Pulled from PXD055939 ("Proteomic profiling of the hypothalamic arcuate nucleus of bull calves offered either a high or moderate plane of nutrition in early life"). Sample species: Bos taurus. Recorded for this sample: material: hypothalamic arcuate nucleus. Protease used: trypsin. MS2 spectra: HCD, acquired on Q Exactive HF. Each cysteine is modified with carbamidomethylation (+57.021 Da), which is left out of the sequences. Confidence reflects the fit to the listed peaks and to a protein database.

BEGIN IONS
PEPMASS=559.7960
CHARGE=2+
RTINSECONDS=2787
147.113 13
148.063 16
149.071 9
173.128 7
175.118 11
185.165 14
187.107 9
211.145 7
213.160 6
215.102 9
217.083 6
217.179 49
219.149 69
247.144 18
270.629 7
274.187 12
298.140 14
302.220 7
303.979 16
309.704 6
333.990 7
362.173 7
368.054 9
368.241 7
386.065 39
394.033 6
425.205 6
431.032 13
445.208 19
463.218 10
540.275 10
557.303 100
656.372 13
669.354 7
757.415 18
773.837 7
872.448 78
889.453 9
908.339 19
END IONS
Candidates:
#1 FVN(+0.98)TVPGEVR 99%
Chemical formula: C50H79N13O16
Calculated mass: 1117.5768 Da
Precursor error: +0.6 ppm
Explained intensity: 56%
Source protein: Ketimine reductase mu-crystallin (CRYM, Q2KHX6)
Protein positions: 177-186
Neutral mass: 1117.577 Da
Assignments:
175.118: y1
187.107: int VN(+0.98)-CO
215.102: int VN(+0.98)
217.083: int N(+0.98)T
219.149: a2
247.144: b2
274.187: y2
362.173: b3
445.208: b4-H2O
463.218: b4
540.275: y5-NH3
557.303: y5
656.372: y6
757.415: y7
872.448: y8